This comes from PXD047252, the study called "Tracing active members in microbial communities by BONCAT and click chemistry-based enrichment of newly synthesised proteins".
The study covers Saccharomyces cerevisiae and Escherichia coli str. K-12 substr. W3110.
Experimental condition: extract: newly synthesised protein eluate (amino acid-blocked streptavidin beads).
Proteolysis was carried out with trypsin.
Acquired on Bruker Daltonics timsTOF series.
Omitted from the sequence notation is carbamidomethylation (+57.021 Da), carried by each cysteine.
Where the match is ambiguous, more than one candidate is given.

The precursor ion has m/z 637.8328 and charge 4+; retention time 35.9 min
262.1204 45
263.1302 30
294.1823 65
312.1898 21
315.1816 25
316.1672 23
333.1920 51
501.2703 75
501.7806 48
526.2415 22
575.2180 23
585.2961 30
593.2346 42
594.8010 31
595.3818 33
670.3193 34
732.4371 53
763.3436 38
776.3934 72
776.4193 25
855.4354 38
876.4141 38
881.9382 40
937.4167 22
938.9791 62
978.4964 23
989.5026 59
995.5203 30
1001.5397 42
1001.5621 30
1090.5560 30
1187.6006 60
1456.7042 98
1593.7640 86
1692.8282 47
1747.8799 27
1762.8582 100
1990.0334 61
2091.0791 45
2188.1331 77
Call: GFGVPTLIAVHPENDPKGEGMAIAK
Posterior probability: 90%
Mods: none; Formula: C114H182N30O34S; Precursor error: -5.3 ppm; Intensity explained: 49%; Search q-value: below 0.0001; Species: Escherichia coli; Residues the ladder does not order: G1-G3, I8-A9, P12-D15, P16-K17, G18-K25
Ions assigned:
262.1204 45 b3
263.1302 30 unassigned
294.1823 65 int. PTL-H2O
312.1898 21 int. PTL
315.1816 25 unassigned
316.1672 23 int. MAI
333.1920 51 unassigned
501.2703 75 y10++
501.7806 48 unassigned
526.2415 22 unassigned
575.2180 23 unassigned
585.2961 30 unassigned
593.2346 42 unassigned
594.8010 31 unassigned
595.3818 33 int. PTLIAV
670.3193 34 unassigned
732.4371 53 unassigned
763.3436 38 unassigned
776.3934 72 y8
776.4193 25 unassigned
855.4354 38 unassigned
876.4141 38 unassigned
881.9382 40 unassigned
937.4167 22 unassigned
938.9791 62 y18++
978.4964 23 unassigned
989.5026 59 unassigned
995.5203 30 y19++
1001.5397 42 y10
1001.5621 30 unassigned
1090.5560 30 unassigned
1187.6006 60 unassigned
1456.7042 98 y14
1593.7640 86 y15
1692.8282 47 y16
1747.8799 27 unassigned
1762.8582 100 unassigned
1990.0334 61 y19
2091.0791 45 y20
2188.1331 77 y21